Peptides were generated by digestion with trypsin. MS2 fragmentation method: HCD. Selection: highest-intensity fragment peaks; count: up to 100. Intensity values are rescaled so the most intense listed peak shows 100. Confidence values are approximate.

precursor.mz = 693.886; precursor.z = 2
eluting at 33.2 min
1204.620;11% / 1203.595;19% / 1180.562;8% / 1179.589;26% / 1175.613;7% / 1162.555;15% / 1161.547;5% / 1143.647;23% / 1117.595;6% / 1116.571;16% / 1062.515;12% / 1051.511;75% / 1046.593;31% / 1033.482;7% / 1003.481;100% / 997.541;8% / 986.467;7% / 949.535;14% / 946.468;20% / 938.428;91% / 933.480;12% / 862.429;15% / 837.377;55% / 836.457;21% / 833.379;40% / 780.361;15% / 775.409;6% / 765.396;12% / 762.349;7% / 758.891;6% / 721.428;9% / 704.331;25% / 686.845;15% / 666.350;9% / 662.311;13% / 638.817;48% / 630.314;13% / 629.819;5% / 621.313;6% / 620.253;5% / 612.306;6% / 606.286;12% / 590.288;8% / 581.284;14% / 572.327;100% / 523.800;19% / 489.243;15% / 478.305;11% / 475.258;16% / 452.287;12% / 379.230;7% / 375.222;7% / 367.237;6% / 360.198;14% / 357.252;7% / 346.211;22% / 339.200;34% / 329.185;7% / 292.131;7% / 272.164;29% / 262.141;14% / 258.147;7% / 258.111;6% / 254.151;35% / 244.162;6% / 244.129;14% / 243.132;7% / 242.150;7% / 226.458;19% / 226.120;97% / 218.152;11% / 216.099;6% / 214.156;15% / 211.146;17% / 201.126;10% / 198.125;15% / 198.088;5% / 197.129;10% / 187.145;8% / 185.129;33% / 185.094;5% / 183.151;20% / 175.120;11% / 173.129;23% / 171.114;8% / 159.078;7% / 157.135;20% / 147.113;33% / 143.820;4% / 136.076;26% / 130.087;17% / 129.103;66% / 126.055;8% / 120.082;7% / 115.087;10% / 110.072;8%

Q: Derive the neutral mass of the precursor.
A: Take the m/z, subtract 1.00728, multiply what remains by 2, and you get 1385.757 Da.

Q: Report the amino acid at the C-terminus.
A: K = lysine.

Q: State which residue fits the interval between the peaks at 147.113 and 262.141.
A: Subtraction gives 115.028, which matches the residue mass of aspartate (D) (115.027).

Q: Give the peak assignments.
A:
* 147.113 = y1 +K
* 262.141 = y2 +D
* 375.222 = y3 +L
* 666.350 = y5 +YQ
* 836.457 = y7 +AV
* 949.535 = y8 +L
* 1046.593 = y9 +P
* 523.800 = y9²⁺
* 1143.647 = y10 +P
* 572.327 = y10²⁺
* 244.129 = b2 +KD
* 721.428 = b7
* 129.103 = y1-H2O
* 130.087 = y1-NH3
* 226.120 = b2-H2O
* 478.305 = int PPLAV
* 136.076 = immonium Y

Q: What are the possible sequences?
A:
  KDPPLAVYQLDK	99%
Further peaks fit a co-eluting peptide: LASIGLENTEANR (2+), giving y1 175.120, b2 185.129, b3 272.164, y3 360.198, y4 489.243, y5 590.288, y6 704.331, y7 833.379, y8 946.468, y9 1003.481, y10 1116.571, y11 1203.595